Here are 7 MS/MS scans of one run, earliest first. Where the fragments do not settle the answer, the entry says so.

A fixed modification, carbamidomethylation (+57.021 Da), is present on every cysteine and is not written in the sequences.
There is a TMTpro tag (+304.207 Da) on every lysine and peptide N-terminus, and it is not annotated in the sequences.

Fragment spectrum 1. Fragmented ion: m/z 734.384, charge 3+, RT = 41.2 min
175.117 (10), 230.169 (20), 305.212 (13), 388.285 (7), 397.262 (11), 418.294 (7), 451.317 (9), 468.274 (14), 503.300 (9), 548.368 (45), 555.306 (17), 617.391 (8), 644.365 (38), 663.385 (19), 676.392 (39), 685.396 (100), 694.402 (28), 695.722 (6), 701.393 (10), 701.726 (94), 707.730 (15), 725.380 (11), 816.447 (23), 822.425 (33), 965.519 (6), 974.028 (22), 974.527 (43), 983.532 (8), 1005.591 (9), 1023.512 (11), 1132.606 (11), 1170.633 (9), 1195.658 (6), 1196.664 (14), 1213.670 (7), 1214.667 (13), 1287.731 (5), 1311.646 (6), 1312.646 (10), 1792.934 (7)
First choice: unassigned
Neutral mass: 2200.130 Da

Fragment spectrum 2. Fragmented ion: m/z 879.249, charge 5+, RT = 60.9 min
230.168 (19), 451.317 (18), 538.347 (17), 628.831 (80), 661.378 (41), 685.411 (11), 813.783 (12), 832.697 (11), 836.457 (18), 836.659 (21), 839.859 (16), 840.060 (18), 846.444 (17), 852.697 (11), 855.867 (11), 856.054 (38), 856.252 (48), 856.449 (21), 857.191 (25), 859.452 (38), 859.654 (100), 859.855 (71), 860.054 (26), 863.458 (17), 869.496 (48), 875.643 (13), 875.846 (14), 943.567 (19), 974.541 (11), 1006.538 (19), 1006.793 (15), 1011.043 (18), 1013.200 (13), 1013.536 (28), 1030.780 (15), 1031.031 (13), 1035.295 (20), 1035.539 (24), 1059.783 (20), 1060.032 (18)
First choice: LQDQRQNS[Phospho]PAGNKENIKPNETS[Phospho]PSFSK at M+1
ID confidence: weak, 50%
Close rivals: LQDQRQNS[Phospho]PAGNKENIKPNET[Phospho]SPSFSK at M+1 - very weak, 5%
The site of the modification is ambiguous.
Neutral mass: 4391.209 Da (M+1 peak)
Annotation for the first candidate: {"precursor-H3PO4 5+ isotope": 859.654, "b8-H3PO4 2+": 628.831, "precursor-H3PO4 5+ 2nd isotope": 859.855, "y5": 869.496, "b3": 661.378, "precursor-H3PO4 5+": 859.452, "y19 3+ isotope": 1013.536, "precursor-H3PO4 5+ 3rd isotope": 860.054, "y1": 451.317, "y2": 538.347, "precursor-NH3 5+ isotope": 875.846, "precursor-NH3 5+": 875.643, "y19 3+": 1013.200, "y3": 685.411}

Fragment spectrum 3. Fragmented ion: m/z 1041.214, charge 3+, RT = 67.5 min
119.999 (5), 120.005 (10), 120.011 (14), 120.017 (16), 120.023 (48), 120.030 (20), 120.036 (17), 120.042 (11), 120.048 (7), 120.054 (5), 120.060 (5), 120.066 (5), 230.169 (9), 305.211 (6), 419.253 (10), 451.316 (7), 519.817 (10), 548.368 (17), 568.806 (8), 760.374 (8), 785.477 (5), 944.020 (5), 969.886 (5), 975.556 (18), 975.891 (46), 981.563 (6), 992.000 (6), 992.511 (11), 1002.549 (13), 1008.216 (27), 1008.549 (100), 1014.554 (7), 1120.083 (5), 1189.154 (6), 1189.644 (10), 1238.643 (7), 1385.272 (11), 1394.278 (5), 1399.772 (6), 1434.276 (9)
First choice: NPEDKSPQLSLS[Phospho]PRPAS[Phospho]PK at M+1
ID confidence: weak, 60%
Close rivals: NPEDKS[Phospho]PQLSLSPRPAS[Phospho]PK at M+1 - very weak, 25%; NPEDKSPQLS[Phospho]LSPRPAS[Phospho]PK at M+1 - very weak, 5%
The site of the modification is ambiguous.
Neutral mass: 3120.620 Da (M+1 peak)
Annotation for the first candidate: {"precursor-H3PO4 3+ isotope": 1008.549, "precursor-H3PO4 3+": 1008.216, "y2": 548.368, "y16-H3PO4 2+": 1189.644, "y7-H3PO4 2+": 519.817, "b1": 419.253, "y7 2+": 568.806, "b4": 760.374, "y16 2+": 1238.643, "y1": 451.316, "tag ion": 305.211, "y5-H3PO4": 785.477, "b12-H3PO4 2+": 944.020}

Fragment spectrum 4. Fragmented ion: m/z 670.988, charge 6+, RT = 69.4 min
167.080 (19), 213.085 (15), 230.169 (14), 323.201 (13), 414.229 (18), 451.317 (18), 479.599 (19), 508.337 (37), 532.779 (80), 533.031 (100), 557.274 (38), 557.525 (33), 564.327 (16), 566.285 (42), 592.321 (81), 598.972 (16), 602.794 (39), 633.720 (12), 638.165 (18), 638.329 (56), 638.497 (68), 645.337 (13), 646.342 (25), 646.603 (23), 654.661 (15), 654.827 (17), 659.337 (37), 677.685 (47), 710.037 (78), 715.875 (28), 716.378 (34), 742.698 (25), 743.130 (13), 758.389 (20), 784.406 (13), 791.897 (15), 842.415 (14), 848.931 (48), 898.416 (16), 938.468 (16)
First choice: TGEPS[Phospho]PPHDILHEPPDVVS[Phospho]DDEKDHGK at M+1
ID confidence: strong, 90%
Calculated monoisotopic mass: 4018.9173 Da
Explained intensity: 34%
Taxon: Homo sapiens
Neutral mass: 4019.884 Da (M+1 peak)
Annotation: {"b3": 592.321, "b13-H3PO4 2+": 848.931, "b9-H3PO4 2+": 602.794, "y2": 508.337, "b10-H3PO4 2+": 659.337, "b11-H3PO4 2+ isotope": 716.378, "b11-H3PO4 2+": 715.875, "y14 3+": 742.698, "b5-H3PO4": 758.389, "y7 3+": 479.599, "y1": 451.317, "a3": 564.327, "y3 2+": 323.201, "b12-H3PO4 2+": 784.406}

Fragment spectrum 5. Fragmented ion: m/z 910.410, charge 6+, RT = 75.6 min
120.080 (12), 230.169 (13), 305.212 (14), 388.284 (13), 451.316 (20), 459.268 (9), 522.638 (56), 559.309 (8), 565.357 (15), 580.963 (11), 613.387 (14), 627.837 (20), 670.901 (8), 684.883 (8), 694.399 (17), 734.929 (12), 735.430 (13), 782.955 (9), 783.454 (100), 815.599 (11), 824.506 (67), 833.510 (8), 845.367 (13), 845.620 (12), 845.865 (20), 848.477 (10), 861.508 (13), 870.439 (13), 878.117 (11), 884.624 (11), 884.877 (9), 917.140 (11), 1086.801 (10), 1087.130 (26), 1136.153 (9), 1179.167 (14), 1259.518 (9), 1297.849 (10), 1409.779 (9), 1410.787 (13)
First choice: LLRDDEAHLQEDQGEEECFHDCS[Phospho]ASFEEEPGADKVENK at M+2
ID confidence: weak, 40%
Close rivals: LLRDDEAHLQEDQGEEECFHDCSAS[Phospho]FEEEPGADKVENK at M+2 - weak, 40%; LLRDDEAHLQEDQ[Deamidated]GEEECFHDCS[Phospho]ASFEEEPGADKVENK at M+1 - very weak, 5%
Taxon: Homo sapiens
Neutral mass: 5456.416 Da (M+2 peak)
Annotation for the first candidate: {"y9 2+": 783.454, "y9 3+": 522.638, "y1": 451.316, "b8 2+": 627.837, "y3": 694.399, "y2": 565.357, "tag ion": 305.212, "y5 2+": 613.387, "b12 2+": 870.439, "y8 2+ isotope": 735.430, "y8 2+": 734.929, "immonium F": 120.080, "b5 2+": 459.268, "y6 2+": 670.901, "b7 2+": 559.309}

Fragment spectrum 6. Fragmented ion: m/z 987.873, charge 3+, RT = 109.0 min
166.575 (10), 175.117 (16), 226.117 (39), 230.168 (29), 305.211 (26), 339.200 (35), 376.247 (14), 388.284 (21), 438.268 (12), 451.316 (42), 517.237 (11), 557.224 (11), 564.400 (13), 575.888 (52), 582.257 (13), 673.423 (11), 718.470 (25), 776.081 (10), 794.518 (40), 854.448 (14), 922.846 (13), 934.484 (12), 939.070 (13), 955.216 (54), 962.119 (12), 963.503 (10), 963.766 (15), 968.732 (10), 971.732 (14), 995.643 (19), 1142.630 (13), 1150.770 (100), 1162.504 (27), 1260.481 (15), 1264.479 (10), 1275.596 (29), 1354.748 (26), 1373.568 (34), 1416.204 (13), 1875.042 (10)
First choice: ATNES[Phospho]EDEIPQLVPIGKK at M+1
ID confidence: moderate, 70%
Close rivals: AT[Phospho]NESEDEIPQLVPIGKK at M+1 - very weak, 20%
The site of the modification is ambiguous.
Taxon: Homo sapiens
Neutral mass: 2960.597 Da (M+1 peak)
Annotation for the first candidate: {"y5": 1150.770, "y5 2+": 575.888, "y1": 451.316, "y9 2+": 794.518, "int(IPQ)": 339.200, "b9": 1373.568, "b9-H3PO4": 1275.596, "b8-H3PO4": 1162.504, "tag ion": 305.211, "b8": 1260.481, "b1": 376.247, "int(PQLV)": 438.268}

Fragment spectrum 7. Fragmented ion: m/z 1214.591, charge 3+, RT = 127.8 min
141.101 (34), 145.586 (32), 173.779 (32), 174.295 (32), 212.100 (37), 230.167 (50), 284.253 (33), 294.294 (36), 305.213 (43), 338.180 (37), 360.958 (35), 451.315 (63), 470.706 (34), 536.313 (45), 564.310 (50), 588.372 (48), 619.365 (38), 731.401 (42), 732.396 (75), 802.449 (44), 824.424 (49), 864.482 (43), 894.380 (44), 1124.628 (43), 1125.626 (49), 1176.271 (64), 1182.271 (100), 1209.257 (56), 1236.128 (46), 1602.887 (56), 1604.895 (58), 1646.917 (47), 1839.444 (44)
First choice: CVPAPGAGASGGTS[Phospho]PSATQPNPAVFIFEHK at M+1
ID confidence: very weak, 20%
Close rivals: CVPAPGAGAS[Phospho]GGTSPSATQPNPAVFIFEHK at M+1 - very weak, 10%; CVPAPGAGASGGTSPS[Phospho]ATQPNPAVFIFEHK at M+1 - very weak, 10%; CVPAPGAGAS[Phospho]GGTSPSATQ[Deamidated]PNPAVFIFEHK - very weak, 5%
Neutral mass: 3640.751 Da (M+1 peak)
Annotation for the first candidate: {"b4": 732.396, "y1": 451.315, "y11": 1602.887, "b2": 564.310, "y6 isotope": 1125.626, "y2": 588.372, "a2": 536.313, "y4": 864.482, "y6": 1124.628, "tag ion": 305.213}

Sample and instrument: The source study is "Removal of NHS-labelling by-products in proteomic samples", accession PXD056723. Organisms in this study: Homo sapiens and Bos taurus. The sample: strain: Expi293; material: cell line tryptic peptides; treatment: pooled quench conditions; extract: phosphopeptide enriched (Zr IMAC); pooled channels: Tris, hydroxylamine, methylamine quench. Cleavage enzyme: trypsin. Spectra were acquired by HCD fragmentation; the instrument was Orbitrap Ascend.